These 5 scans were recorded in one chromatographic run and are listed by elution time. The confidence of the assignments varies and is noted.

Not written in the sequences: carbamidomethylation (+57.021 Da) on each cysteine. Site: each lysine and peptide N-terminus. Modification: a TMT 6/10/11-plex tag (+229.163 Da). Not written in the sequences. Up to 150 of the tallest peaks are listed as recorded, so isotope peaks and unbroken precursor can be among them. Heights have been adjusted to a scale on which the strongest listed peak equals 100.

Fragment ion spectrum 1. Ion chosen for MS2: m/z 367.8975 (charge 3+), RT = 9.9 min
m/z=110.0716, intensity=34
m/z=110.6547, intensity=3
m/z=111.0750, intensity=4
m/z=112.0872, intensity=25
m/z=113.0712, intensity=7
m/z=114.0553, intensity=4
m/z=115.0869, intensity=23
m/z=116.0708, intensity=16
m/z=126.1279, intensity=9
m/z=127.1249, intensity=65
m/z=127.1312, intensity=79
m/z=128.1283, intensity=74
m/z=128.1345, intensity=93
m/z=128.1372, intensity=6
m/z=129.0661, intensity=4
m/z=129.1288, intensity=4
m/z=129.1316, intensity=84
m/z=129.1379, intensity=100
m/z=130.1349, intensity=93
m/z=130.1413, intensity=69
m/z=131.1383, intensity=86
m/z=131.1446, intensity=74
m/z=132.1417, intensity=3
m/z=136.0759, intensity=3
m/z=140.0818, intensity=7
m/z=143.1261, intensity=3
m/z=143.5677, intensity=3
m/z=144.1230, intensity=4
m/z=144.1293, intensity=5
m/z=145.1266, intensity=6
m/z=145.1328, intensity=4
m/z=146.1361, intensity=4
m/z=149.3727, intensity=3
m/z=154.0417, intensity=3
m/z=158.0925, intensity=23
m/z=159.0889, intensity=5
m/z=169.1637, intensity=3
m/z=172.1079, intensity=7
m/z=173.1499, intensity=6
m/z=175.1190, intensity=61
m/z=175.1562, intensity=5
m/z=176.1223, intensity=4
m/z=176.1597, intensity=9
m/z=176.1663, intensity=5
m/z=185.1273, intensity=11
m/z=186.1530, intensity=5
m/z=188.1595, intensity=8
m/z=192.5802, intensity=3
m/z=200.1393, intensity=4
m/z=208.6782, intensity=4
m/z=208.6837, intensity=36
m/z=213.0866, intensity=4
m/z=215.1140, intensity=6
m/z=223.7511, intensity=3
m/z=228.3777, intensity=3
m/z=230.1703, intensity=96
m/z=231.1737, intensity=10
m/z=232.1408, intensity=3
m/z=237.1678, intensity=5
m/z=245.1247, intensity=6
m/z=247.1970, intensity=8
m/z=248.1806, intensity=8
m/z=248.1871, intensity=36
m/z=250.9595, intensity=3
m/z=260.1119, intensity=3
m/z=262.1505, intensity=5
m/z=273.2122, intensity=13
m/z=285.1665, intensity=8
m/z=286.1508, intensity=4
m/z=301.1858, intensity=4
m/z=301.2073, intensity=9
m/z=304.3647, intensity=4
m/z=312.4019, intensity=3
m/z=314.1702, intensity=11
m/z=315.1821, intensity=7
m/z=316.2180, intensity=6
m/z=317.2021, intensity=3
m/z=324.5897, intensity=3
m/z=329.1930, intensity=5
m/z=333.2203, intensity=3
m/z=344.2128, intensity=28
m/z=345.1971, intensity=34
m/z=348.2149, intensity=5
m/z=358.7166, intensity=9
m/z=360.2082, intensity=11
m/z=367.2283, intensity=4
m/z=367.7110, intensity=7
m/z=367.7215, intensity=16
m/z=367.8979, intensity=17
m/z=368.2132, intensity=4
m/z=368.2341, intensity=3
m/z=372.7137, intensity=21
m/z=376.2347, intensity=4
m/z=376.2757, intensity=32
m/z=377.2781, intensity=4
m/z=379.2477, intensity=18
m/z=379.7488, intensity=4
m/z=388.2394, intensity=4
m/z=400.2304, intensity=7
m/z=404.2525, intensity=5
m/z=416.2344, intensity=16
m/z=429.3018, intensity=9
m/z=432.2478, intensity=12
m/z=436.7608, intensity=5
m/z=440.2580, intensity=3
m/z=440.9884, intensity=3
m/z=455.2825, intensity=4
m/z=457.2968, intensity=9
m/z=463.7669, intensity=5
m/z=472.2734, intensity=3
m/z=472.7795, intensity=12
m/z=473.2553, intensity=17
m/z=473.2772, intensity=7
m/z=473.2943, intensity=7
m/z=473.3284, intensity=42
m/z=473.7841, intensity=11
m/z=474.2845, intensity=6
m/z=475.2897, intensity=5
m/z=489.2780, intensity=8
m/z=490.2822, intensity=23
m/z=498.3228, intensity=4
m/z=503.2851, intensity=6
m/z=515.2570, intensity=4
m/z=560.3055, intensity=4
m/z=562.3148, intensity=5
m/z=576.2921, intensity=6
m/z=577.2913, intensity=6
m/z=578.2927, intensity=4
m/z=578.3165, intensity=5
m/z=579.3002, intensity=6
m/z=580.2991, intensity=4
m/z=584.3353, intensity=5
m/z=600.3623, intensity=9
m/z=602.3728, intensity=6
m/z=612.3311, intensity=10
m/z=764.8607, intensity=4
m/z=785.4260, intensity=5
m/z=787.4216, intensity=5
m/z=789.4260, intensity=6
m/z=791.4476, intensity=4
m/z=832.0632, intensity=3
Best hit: not identified
Observed mass: 1100.671 Da

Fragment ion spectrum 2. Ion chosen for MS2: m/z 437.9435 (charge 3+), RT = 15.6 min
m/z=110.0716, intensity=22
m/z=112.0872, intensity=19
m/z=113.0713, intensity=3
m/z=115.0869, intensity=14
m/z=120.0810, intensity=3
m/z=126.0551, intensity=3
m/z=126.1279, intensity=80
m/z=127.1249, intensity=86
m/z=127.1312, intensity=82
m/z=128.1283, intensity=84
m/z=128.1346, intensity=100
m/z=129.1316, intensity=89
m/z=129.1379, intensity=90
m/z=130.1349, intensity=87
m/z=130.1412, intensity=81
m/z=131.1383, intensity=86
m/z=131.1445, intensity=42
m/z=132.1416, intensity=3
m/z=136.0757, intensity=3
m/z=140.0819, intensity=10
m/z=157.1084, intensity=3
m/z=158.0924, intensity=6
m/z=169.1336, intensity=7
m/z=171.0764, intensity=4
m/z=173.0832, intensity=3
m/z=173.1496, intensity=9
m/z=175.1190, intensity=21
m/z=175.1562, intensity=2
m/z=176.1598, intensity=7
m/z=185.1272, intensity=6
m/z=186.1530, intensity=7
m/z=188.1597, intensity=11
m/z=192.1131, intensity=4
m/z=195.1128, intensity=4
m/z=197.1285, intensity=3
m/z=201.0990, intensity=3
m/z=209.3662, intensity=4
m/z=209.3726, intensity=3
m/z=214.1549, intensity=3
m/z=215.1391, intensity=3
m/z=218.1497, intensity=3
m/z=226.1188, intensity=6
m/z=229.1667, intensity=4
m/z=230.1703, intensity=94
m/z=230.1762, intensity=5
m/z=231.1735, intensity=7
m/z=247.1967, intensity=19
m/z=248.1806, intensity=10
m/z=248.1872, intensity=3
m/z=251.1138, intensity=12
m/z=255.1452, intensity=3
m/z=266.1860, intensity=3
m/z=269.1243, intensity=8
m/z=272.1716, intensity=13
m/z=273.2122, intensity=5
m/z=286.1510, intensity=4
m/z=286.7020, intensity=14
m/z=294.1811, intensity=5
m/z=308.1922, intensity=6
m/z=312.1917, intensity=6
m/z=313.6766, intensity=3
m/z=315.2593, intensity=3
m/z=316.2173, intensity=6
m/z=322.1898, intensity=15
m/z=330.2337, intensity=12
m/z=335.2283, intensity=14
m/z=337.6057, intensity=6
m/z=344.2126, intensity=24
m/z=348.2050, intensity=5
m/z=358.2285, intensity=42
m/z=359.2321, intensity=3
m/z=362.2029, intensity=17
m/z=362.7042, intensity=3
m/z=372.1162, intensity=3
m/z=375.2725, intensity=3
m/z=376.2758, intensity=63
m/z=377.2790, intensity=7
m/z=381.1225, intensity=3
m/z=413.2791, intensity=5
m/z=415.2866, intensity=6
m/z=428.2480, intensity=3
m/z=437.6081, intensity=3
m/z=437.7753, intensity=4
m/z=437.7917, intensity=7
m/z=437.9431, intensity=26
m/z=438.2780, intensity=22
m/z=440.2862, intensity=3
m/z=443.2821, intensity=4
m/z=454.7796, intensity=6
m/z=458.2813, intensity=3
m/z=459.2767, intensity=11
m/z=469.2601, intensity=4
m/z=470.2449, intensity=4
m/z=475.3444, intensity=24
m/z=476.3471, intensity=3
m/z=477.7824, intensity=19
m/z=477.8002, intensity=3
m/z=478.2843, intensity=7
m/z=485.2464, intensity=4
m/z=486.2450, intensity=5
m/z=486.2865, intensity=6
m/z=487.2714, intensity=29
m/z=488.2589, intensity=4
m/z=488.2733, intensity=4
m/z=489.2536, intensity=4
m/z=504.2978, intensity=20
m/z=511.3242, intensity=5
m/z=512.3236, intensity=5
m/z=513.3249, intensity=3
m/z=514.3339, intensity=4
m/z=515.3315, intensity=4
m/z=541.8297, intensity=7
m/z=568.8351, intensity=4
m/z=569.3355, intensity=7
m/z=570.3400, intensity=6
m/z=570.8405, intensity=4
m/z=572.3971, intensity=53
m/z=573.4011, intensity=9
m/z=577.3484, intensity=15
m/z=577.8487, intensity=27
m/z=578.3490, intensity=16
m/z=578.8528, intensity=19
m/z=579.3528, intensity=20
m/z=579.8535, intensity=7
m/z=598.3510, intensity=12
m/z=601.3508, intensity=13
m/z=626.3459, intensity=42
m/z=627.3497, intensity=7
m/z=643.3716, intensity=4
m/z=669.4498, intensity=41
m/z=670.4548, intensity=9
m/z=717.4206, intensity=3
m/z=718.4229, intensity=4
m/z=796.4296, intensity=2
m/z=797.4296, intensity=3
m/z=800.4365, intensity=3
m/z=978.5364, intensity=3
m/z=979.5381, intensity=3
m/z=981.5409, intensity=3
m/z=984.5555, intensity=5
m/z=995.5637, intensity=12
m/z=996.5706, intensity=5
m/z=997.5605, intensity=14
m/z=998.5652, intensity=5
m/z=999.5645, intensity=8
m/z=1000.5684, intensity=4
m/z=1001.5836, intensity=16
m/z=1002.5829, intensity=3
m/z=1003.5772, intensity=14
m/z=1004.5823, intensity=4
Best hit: not identified
Observed mass: 1310.809 Da

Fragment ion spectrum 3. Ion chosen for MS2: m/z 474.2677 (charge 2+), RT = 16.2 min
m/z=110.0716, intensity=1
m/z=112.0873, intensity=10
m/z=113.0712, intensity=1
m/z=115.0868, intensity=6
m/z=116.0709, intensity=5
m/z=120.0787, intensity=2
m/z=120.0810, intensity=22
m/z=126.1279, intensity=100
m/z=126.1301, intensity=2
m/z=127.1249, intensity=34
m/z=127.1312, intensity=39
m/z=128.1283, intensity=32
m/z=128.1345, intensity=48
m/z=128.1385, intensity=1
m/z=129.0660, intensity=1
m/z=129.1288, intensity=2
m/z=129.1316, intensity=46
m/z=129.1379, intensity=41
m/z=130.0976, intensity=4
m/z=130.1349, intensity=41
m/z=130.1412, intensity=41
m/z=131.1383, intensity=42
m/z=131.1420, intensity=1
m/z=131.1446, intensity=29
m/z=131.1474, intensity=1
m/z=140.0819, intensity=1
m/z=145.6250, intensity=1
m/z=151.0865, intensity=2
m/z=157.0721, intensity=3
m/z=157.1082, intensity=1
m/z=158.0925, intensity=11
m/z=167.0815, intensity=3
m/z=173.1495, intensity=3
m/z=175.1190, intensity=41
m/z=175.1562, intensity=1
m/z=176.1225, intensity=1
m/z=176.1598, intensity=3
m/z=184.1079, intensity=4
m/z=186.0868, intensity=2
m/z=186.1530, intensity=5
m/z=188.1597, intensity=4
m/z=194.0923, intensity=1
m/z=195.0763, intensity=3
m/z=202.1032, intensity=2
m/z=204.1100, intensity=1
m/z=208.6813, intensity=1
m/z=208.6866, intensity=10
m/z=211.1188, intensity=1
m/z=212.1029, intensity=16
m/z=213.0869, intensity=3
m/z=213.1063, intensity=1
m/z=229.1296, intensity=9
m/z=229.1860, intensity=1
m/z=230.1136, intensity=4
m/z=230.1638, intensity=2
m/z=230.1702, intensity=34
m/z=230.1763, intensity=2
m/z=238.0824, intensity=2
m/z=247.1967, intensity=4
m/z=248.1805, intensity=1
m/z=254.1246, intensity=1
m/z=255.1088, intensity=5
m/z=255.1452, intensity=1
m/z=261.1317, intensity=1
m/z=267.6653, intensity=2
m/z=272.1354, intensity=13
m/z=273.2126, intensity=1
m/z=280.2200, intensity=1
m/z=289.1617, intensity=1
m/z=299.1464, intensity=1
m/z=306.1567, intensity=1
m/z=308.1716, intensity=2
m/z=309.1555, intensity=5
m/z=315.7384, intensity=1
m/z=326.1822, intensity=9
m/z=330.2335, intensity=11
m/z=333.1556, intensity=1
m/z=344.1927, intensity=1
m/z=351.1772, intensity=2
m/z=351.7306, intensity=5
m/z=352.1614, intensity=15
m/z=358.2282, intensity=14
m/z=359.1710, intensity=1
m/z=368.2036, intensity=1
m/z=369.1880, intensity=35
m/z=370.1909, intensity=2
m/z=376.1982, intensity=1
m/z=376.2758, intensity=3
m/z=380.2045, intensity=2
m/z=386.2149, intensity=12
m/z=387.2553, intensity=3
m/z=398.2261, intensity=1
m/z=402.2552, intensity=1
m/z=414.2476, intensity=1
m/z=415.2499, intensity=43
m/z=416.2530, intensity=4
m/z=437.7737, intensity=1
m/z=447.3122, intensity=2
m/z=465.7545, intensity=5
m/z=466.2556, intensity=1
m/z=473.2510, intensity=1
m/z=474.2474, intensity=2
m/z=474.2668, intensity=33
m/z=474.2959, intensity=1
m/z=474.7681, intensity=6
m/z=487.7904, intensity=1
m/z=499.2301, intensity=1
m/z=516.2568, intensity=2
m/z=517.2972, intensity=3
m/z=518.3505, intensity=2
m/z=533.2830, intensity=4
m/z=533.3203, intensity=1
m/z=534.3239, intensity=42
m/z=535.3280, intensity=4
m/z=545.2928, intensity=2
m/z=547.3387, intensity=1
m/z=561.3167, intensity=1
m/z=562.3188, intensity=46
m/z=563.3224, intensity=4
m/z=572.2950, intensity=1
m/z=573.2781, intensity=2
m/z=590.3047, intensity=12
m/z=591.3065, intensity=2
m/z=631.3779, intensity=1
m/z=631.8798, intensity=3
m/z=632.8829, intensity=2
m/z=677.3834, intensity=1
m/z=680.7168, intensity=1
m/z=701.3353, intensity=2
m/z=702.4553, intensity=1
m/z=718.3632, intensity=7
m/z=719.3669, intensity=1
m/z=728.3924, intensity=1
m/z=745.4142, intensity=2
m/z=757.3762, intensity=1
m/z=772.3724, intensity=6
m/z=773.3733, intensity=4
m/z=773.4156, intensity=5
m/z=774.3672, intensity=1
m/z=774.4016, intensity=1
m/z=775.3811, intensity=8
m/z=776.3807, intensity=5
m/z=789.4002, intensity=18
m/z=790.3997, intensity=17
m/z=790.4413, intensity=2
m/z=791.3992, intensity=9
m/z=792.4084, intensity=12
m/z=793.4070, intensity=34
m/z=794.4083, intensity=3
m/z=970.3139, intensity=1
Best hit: no confident match
Observed mass: 946.521 Da

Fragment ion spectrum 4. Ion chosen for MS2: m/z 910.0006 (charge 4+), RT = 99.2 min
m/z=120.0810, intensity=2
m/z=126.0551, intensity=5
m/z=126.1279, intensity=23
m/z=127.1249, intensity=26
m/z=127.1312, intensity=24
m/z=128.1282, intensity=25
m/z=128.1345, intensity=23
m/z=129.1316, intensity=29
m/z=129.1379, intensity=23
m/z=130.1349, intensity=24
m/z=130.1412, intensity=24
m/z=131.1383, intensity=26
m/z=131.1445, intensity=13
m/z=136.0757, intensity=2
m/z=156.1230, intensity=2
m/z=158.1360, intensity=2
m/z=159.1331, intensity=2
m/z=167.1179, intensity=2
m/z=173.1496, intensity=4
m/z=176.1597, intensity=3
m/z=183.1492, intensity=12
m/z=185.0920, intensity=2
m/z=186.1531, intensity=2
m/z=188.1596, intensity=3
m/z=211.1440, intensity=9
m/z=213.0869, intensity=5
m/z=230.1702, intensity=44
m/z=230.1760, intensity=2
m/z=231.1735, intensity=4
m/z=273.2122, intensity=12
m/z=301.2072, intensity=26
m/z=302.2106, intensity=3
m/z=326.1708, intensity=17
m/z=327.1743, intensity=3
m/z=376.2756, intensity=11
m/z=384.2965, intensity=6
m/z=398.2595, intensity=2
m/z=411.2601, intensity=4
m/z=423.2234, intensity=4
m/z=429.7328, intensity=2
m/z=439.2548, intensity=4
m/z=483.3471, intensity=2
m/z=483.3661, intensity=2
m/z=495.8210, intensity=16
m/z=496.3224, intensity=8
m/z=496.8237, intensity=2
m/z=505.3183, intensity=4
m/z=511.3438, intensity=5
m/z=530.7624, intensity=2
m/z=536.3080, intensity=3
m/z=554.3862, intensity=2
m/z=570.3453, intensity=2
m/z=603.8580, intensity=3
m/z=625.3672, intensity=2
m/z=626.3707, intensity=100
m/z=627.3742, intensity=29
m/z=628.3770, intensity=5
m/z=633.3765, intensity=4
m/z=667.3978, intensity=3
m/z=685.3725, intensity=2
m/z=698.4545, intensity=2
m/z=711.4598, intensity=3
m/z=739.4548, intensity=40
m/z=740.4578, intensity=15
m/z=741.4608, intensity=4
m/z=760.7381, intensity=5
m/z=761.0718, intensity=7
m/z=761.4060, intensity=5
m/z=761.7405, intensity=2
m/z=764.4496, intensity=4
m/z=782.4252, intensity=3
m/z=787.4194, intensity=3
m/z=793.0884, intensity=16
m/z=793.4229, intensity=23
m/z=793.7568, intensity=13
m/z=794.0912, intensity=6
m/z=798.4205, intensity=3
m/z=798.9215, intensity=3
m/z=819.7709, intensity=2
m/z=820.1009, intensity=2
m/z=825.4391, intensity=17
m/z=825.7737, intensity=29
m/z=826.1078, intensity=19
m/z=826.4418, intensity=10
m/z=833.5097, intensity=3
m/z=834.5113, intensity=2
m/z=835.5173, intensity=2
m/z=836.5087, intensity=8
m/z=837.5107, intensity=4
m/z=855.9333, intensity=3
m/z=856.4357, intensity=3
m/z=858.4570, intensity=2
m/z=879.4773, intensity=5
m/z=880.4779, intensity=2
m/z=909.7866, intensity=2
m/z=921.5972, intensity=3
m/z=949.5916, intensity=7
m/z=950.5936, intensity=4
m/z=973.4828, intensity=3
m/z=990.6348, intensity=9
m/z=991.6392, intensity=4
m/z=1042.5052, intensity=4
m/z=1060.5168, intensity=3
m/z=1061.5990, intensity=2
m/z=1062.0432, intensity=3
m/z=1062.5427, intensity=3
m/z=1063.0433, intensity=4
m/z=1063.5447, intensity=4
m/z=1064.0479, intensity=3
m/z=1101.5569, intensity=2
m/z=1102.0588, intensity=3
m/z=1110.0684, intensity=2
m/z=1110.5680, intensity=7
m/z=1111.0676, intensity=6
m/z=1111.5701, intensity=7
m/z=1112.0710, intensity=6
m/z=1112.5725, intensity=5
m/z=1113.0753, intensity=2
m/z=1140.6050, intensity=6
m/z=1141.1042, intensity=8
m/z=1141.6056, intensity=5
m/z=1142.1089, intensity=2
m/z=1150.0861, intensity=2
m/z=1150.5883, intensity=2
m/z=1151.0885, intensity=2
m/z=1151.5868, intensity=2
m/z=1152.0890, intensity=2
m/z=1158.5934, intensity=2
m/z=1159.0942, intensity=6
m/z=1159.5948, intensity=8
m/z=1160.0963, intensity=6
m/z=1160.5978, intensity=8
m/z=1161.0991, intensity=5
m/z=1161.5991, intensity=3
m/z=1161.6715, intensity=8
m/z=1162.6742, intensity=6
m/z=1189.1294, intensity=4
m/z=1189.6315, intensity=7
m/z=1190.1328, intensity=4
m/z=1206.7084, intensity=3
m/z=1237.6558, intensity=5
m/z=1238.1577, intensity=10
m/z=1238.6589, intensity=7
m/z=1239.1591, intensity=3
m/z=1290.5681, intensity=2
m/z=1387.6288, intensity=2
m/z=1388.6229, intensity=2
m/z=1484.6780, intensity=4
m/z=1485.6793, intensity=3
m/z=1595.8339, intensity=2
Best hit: not identified
Observed mass: 3635.973 Da

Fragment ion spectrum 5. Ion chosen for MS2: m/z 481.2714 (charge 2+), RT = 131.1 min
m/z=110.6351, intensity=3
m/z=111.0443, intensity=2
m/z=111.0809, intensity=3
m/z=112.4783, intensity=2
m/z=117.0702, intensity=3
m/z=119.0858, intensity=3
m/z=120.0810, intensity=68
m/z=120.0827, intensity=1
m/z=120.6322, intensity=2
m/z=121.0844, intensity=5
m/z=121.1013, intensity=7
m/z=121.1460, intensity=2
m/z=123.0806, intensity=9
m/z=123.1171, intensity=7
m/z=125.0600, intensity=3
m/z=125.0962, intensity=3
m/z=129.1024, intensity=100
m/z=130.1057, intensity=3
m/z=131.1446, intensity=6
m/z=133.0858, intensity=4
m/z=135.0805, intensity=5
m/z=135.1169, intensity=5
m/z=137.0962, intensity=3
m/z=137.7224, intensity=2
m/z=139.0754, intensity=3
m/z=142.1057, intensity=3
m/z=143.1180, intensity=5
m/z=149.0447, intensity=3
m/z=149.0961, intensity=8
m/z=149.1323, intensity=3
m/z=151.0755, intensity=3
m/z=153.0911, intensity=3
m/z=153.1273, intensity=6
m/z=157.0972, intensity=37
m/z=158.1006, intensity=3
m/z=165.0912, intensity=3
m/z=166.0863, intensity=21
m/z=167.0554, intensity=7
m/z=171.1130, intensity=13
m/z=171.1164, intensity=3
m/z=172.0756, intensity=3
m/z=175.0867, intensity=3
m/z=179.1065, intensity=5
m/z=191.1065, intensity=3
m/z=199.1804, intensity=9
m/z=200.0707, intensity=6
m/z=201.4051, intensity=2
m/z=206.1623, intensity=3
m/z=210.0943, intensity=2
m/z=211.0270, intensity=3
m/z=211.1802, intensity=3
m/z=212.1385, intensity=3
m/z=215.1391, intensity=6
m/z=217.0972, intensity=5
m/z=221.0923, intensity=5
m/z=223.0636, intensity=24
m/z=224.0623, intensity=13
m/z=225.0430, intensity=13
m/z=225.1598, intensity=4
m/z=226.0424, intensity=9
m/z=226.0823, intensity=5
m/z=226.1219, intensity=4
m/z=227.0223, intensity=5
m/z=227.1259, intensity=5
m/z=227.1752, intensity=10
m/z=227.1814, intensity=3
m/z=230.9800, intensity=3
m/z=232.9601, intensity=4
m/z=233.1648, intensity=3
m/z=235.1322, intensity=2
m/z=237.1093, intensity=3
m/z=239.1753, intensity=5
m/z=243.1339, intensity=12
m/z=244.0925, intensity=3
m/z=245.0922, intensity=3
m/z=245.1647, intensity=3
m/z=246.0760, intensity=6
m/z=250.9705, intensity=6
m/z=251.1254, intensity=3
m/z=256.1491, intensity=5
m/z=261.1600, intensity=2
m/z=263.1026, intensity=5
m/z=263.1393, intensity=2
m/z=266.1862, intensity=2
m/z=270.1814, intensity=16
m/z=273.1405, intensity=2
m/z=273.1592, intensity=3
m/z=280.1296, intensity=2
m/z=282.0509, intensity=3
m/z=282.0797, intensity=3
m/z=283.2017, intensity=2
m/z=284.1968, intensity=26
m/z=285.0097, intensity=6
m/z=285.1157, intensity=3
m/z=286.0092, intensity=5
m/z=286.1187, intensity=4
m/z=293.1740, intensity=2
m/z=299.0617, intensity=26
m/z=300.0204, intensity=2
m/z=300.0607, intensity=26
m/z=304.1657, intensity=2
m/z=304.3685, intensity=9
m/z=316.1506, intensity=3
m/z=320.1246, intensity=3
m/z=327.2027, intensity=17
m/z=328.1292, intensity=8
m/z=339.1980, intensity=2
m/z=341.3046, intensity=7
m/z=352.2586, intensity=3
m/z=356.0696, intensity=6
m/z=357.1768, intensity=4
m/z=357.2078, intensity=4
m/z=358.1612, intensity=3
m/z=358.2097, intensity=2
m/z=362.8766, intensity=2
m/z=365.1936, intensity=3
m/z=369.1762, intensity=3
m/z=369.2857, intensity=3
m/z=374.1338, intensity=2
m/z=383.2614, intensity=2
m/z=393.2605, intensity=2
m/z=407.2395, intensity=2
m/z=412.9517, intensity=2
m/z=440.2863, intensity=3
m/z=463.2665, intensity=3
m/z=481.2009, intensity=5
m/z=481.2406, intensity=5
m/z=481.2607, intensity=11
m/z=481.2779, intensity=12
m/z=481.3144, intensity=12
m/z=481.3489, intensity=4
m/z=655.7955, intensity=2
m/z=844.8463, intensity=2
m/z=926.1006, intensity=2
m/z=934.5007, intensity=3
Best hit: unknown
Observed mass: 960.528 Da

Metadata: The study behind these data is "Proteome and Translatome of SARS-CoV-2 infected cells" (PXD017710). The sample originates from Homo sapiens. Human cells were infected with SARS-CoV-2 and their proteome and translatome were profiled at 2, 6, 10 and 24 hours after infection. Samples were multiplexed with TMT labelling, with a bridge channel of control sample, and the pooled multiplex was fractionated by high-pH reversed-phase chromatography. Experimental condition: run type: fraction series; material: cells; fraction: 4. Digestion: trypsin. Mass spectrometer: Q Exactive HF. Fragmentation method: HCD.